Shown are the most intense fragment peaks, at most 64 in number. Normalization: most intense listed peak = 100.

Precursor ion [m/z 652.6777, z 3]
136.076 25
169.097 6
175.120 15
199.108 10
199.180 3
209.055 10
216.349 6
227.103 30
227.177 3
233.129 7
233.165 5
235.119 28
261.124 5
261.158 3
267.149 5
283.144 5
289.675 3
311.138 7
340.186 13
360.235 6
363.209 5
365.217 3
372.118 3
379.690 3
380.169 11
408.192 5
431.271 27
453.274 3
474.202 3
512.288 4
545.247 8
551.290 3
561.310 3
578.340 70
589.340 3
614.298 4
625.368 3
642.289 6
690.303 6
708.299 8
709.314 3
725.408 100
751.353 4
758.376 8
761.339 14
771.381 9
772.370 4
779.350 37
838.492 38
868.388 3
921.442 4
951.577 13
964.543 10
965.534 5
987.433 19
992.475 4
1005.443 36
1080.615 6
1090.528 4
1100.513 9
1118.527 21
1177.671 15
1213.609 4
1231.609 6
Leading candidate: HPYFYAPELLFFAK(cam)R - 90%
Modified residues: carbamidomethylation on K14
Mass error: +1.0 ppm
Matched intensity: 86%
Backbone bonds with an ion: 11 of 14
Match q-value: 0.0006
Protein match: Albumin (ALB, P02768)
Protein positions: 170-184
Annotated peaks: 136.076 (immonium Y); 169.097 (internal AP); 175.120 (y1); 199.108 (internal PE-CO); 199.180 (internal LL-CO); 227.103 (internal PE); 227.177 (internal LL); 233.129 (internal PY-CO); 233.165 (internal LF-CO); 235.119 (b2); 261.124 (internal PY); 261.158 (internal LF); 283.144 (internal YF-CO); 289.675 (y4²⁺); 311.138 (internal YF); 340.186 (internal PEL); 360.235 (y2); 363.209 (y5²⁺); 380.169 (b3-H2O); 408.192 (internal PYF); 431.271 (y3); 453.274 (internal PELL); 474.202 (internal YFY); 545.247 (b4); 561.310 (y4-NH3); 578.340 (y4); 589.340 (y9²⁺); 642.289 (internal PYFYA); 690.303 (b5-H2O); 725.408 (y5); 751.353 (a6); 761.339 (b6-H2O); 779.350 (b6); 838.492 (y6); 951.577 (y7); 987.433 (b8-H2O); 1005.443 (b8); 1080.615 (y8); 1090.528 (a9); 1100.513 (b9-H2O); 1118.527 (b9); 1177.671 (y9); 1213.609 (b10-H2O); 1231.609 (b10)

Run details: The sample was prepared from Homo sapiens. Recorded for this sample: material: wound fluid; clinical group: fingertip amputation wound; treatment: silicone finger cap. Digestion was done with trypsin. Instrument for these spectra: Q Exactive HF.